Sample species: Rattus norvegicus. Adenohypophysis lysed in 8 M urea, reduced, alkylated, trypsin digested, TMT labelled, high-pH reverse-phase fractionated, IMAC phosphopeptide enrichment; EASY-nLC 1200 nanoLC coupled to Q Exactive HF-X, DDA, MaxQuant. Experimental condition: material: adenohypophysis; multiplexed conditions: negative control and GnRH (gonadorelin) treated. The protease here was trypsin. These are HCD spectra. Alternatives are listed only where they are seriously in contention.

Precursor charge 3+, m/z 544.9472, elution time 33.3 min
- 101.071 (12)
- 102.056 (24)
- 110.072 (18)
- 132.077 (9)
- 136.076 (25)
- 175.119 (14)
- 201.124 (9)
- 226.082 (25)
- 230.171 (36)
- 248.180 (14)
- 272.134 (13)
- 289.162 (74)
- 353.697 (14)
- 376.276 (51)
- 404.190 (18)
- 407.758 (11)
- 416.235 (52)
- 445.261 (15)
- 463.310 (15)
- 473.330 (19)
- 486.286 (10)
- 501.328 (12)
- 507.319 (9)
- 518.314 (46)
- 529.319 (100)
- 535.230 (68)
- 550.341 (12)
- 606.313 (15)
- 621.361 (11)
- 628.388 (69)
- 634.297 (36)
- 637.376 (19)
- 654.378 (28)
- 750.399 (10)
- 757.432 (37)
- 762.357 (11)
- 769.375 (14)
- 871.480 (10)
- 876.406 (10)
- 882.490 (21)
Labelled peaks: 175.119 y1 +R, 289.162 y2 +N, 404.190 y3 +D, 535.230 y4 +M, 634.297 y5 +V, 762.357 y6 +Q, 876.406 y7 +N, 416.235 b2 +(tmt)-AD, 529.319 b3 +I, 628.388 b4 +V, 757.432 b5 +E, 871.480 b6 +N, 272.134 y2-NH3, 501.328 a3, 101.071 Q immonium, 102.056 E immonium, 230.171 intact tag
Best hit: (tmt)-ADIVENQVMDNR, probability 0.99
Molecular formula: C64[13C]4H114N19[15N]O24S; Calculated monoisotopic mass: 1631.8140 Da; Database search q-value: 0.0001; Neutral mass: 1631.820 Da; Residues the ladder does not order: A1-D2